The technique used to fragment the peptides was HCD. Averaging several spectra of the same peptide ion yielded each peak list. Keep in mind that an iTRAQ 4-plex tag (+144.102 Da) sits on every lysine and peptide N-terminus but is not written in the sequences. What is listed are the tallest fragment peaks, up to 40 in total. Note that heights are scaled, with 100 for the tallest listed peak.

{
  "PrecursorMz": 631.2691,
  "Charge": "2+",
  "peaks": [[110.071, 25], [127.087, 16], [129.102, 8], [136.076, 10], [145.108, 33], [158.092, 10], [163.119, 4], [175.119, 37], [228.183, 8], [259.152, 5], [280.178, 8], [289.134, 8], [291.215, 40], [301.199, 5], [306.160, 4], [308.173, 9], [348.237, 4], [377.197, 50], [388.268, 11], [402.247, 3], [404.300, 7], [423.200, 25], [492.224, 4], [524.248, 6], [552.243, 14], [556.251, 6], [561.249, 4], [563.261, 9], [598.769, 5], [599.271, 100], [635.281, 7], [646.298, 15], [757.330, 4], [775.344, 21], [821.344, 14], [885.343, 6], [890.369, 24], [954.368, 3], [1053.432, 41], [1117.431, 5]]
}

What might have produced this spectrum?
YDEM[Oxidation]ADAMR - 99%

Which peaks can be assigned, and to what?
imm(Y) 136.076, whole tag 145.108, y1-NH3 158.092, y1 175.119, a1 280.178, y2-NH3 289.134, y2 306.160, b1 308.173, y3 377.197, b2 423.200, y4 492.224, a3 524.248, b3 552.243, y5 563.261, p-CH4SO++ 599.271, b4-CH4SO 635.281, y6-CH4SO 646.298, y7-CH4SO 775.344, b6-CH4SO 821.344, b6 885.343, y8-CH4SO 890.369, y8 954.368

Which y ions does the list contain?
y1, y2, y3, y4, y5 and y8.

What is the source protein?
14-3-3 protein I (14-3-3I, C0H4V6), residues 27 to 35.